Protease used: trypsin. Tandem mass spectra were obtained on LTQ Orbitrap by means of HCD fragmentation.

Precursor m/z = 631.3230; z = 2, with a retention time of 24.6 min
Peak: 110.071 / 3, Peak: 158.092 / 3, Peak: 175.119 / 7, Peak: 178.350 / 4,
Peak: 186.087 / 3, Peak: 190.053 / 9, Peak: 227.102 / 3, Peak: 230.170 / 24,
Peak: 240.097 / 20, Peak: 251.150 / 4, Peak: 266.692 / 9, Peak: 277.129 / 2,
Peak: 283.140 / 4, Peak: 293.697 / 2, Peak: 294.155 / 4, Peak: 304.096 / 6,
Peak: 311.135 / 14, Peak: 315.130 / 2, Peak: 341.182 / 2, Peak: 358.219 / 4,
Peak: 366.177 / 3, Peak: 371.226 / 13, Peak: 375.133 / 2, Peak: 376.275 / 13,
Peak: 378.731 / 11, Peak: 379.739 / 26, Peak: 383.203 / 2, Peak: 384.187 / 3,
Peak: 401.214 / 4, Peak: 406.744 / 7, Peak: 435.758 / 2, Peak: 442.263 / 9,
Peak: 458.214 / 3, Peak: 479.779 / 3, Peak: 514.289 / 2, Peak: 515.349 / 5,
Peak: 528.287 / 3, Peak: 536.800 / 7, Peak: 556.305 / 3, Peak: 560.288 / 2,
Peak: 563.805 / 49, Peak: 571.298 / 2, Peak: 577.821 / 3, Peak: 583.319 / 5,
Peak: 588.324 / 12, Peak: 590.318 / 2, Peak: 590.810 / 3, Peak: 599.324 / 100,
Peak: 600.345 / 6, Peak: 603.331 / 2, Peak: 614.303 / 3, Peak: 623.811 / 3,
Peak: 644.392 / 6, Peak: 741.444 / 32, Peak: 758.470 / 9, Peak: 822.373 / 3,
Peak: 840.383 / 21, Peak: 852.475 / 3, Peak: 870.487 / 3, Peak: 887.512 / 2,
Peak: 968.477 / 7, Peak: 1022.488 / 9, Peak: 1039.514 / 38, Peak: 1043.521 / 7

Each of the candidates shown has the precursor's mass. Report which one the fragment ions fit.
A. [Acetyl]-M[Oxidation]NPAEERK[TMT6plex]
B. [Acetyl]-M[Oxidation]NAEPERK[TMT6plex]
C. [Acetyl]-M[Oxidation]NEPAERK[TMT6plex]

Answer: B, [Acetyl]-M[Oxidation]NAEPERK[TMT6plex]. For the b and y ions, the match counts are 5 for A, 9 for B and 5 for C.

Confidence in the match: 99%
Labelled peaks: {"b1+": 190.053, "tag ion": 230.170, "b2-CH4SO+": 240.097, "b2+": 304.096, "b3-CH4SO+": 311.135, "internal NAE": 315.130, "y4-NH3++": 371.226, "b3+": 375.133, "y1+": 376.275, "y4++": 379.739, "internal PER": 383.203, "y6++": 479.779, "y2-NH3+": 515.349, "y7-NH3++": 528.287, "y7++": 536.800, "precursor-CH4SO++": 599.324, "y3-NH3+": 644.392, "y4-NH3+": 741.444, "y4+": 758.470, "b7-CH4SO+": 822.373, "y5-NH3+": 870.487, "y5+": 887.512}